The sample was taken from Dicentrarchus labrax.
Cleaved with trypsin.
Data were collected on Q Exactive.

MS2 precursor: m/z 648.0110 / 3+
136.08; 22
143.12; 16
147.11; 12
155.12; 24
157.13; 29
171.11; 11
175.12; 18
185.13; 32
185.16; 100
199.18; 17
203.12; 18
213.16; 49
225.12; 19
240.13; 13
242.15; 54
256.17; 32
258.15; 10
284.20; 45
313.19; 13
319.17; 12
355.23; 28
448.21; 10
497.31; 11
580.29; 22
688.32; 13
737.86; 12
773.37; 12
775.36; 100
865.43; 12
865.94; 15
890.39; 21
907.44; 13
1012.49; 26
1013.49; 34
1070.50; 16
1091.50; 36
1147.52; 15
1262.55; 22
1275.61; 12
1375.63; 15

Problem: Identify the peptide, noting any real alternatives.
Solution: LVAIAVIDEKDPTEESGR
Confidence: secure, 99%

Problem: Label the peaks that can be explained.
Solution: 143.12 int(VA-CO) | 157.13 int(AI-CO) | 171.11 int(VA) | 175.12 y1 | 185.13 int(AI) | 185.16 a2 | 213.16 b2 | 240.13 int(EK-H2O) | 256.17 int(AIA) | 258.15 int(EK) | 284.20 b3 | 319.17 y3 | 355.23 int(VAIA) | 448.21 y4 | 688.32 y12 2+ | 737.86 y13 2+ | 773.37 y14 2+ | 775.36 y7 | 865.43 y16 2+ | 865.94 y16 2+ isotope | 890.39 y8 | 1147.52 y10 | 1262.55 y11 | 1375.63 y12

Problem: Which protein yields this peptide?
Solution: protein disulfide-isomerase (LOC127369372, A0A8C4HFY3), residues 265 to 282 (other genes whose proteins hold it: 1).